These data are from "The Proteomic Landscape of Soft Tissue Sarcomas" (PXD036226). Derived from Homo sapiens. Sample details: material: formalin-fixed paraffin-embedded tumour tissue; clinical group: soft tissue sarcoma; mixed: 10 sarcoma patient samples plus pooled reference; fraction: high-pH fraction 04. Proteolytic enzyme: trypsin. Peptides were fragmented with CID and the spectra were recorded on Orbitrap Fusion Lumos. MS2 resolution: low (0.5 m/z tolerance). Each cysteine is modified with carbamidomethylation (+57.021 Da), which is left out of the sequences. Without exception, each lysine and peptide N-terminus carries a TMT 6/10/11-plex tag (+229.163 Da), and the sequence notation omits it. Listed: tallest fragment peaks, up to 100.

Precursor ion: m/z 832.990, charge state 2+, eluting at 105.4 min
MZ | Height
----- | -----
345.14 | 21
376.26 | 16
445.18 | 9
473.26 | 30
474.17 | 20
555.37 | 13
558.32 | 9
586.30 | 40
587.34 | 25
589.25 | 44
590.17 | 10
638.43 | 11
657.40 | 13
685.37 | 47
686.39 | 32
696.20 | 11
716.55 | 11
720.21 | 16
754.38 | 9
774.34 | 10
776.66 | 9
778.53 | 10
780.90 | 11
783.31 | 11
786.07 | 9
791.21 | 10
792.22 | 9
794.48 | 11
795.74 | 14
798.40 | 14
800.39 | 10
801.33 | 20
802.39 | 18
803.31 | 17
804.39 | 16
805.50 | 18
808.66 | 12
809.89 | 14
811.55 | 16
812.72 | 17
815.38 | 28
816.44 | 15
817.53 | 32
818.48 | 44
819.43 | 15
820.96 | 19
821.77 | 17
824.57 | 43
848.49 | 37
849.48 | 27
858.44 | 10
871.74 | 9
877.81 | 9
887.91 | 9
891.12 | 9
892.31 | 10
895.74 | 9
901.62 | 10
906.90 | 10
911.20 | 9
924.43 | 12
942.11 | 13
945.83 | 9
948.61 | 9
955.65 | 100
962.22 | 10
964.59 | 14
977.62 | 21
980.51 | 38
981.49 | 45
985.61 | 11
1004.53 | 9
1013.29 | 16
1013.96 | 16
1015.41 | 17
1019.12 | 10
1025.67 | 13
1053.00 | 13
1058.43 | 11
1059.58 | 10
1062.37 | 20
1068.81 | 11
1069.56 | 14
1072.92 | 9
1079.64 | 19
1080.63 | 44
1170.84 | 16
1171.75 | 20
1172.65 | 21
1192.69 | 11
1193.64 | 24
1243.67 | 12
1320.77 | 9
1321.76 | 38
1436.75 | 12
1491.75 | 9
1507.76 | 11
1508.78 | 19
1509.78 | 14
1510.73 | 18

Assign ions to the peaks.
m/z 817.53: y(7)
m/z 980.51: y(8) +Y
m/z 1079.64: y(9) +V
m/z 1192.69: y(10) +L
m/z 1320.77: y(11) +Q
m/z 345.14: b(1) +D
m/z 473.26: b(2) +Q
m/z 586.30: b(3) +L
m/z 685.37: b(4) +V
m/z 848.49: b(5) +Y
m/z 1171.75: b(8) +PLL
m/z 445.18: a(2)
m/z 558.32: a(3)
m/z 657.40: a(4)

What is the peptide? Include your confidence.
{"DQLVYPLLAFTR": "almost certain"}